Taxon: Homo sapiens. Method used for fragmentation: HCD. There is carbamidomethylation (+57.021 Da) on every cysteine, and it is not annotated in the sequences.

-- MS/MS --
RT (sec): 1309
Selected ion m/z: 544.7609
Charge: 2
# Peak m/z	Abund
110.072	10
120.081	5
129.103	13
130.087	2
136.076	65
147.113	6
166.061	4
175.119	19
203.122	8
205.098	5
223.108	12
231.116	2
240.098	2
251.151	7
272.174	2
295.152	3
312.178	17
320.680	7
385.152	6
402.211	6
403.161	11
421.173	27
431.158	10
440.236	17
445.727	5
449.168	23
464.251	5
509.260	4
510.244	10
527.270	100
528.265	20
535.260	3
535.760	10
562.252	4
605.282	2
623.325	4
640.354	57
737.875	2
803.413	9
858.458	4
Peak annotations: 175.119 [y1], 312.178 [y2], 440.236 [y3], 527.270 [y4], 640.354 [y5], 320.680 [y5²⁺], 803.413 [y6], 402.211 [y6²⁺], 445.727 [y7²⁺], 449.168 [b4], 562.252 [b5], 295.152 [y2-NH3], 509.260 [y4-H2O], 510.244 [y4-NH3], 623.325 [y5-NH3], 431.158 [b4-H2O], 421.173 [a4], 535.760 [p-H2O²⁺], 110.072 [Imm-H], 136.076 [Imm-Y]
Peptide: [-17.0265]-QSSYLSQHR
Match probability: 99%
PTMs: cyclisation to pyroglutamate on the N-terminus
Monoisotopic mass: 1087.5047 Da
Precursor error: +2.4 ppm
Cleavages seen: 7 of 8
Taxon: Homo sapiens
Measured neutral mass: 1087.507 Da
Stretches of unproven order: Q1-S2